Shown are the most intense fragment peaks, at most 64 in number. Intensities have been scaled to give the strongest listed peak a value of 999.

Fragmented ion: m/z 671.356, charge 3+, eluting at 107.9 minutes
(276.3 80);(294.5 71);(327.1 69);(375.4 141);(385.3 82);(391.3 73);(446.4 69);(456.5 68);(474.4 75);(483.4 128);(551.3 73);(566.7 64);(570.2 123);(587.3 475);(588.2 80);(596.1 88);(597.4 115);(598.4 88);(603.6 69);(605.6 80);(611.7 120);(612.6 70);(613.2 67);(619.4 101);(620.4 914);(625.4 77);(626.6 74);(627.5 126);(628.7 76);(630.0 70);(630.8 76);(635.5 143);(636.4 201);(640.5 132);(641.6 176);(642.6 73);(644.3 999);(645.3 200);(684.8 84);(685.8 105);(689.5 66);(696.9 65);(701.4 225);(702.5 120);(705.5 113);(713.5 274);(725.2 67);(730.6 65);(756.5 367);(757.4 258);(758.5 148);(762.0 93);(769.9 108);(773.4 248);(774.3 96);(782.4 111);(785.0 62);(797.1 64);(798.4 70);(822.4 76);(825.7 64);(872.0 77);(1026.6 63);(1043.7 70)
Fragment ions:
- y6, 644.3
- y7 +L, 757.4
- y11++, 620.4
- y14++ +LGE, 769.9
- b4, 474.4
- b7 +LGE, 773.4
- b14++, 762.0
- b11-H2O++, 619.4
- b5-NH3 or y5-NH3, 570.2
- y5 or b5, 587.3
- y12++ or b12++, 684.8
- b13++ or y13++, 713.5
- y6 isotope, 645.3
- y7 isotope, 758.5
- b7 isotope, 774.3
ID: IFNVLGEPVD[Carbamidomethyl]NLGPVDTR
ID confidence: leaning, 70%
Not ruled out: something else, doubtful, 30%

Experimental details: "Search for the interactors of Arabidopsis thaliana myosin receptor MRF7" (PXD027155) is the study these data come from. Sample from Arabidopsis thaliana. The digestion used trypsin. Fragment spectra were generated by CID and measured on LTQ Orbitrap Velos. Low-resolution MS/MS; allow 0.5 m/z on fragment masses.